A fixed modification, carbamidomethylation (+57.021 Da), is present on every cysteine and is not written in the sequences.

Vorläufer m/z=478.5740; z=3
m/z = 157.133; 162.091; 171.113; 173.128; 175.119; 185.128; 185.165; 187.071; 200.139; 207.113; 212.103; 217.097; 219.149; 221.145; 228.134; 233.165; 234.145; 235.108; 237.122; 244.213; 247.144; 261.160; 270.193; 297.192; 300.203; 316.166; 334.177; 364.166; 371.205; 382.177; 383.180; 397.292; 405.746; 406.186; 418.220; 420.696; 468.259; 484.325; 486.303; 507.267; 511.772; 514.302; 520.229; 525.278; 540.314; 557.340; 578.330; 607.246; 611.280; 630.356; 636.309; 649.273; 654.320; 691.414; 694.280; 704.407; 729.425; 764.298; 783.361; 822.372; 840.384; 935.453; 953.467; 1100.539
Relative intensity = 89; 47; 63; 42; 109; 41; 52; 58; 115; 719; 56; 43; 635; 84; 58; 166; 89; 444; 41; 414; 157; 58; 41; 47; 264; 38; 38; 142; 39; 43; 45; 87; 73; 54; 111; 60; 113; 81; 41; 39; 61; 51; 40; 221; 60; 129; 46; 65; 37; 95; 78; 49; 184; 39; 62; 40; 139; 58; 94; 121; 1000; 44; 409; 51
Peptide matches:
1. VFSFIGEEGPHSK, almost certain, 99%
Mods: none
Molecular formula: C66H96N16O20
Calculated mass: 1432.6987 Da
Intensity explained: 64%
Species: Entamoeba histolytica
Precursor neutral mass: 1432.700 Da
Order taken from the database: V1-F2, S12-K13
Peaks accounted for: 840.384 y_8, 207.113 int(FS-CO), 219.149 a_2, 235.108 int(FS), 953.467 y_9, 525.278 y_5, 654.320 y_6, 233.165 int(FI-CO), 247.144 b_2, 364.166 int(FSF-H2O), 822.372 y_8-H2O, 468.259 y_4, 783.361 y_7, 234.145 y_2, 636.309 y_6-H2O, 171.113 int(IG), 420.696 y_8 2+, 261.160 int(FI), 187.071 int(GE), 1100.539 y_10, 383.180 y_7-H2O 2+, 935.453 y_9-H2O, 382.177 int(FSF), 217.097 int(FS-H2O), 371.205 y_3, 507.267 y_5-H2O, 316.166 b_3-H2O, 334.177 b_3

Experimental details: The origin of the sample is Entamoeba histolytica HM-1:IMSS. Sample details: strain: HM-1:IMSS; material: trophozoites; genotype: empty vector (pEhEx-HA mock); treatment: DSP crosslinking; medium: BIS medium; extract: anti-HA co-immunoprecipitation eluate. The peptides come from proteins digested with trypsin. The experiment used Orbitrap Fusion Lumos as its mass spectrometer.